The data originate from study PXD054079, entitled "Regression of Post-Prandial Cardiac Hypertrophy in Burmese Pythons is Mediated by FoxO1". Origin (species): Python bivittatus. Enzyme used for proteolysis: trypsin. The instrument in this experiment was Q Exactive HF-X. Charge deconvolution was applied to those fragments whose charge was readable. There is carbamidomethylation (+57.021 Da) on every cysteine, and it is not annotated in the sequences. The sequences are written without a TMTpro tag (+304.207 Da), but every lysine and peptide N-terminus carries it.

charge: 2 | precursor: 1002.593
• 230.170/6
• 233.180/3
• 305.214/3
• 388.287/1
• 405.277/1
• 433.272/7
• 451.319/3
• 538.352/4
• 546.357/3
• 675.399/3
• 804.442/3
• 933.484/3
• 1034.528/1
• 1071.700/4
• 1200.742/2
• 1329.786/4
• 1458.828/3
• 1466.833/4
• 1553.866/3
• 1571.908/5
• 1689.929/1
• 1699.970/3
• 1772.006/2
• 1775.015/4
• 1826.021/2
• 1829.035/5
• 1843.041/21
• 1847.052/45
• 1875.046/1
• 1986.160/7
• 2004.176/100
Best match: QLEEETKSK (99%)
Mods: only the fixed ones
Elemental formula: C69[13C]21H153N15[15N]6O28
Backbone bonds with an ion: 8 of 8
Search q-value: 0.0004
Assignments: 305.214 (cleaved tag), 405.277 (a1), 433.272 (b1), 451.319 (y1), 538.352 (y2), 546.357 (b2), 675.399 (b3), 804.442 (b4), 933.484 (b5), 1034.528 (b6), 1071.700 (y4), 1200.742 (y5), 1329.786 (y6), 1458.828 (y7), 1466.833 (b7), 1553.866 (b8), 1571.908 (y8), 2004.176 (p)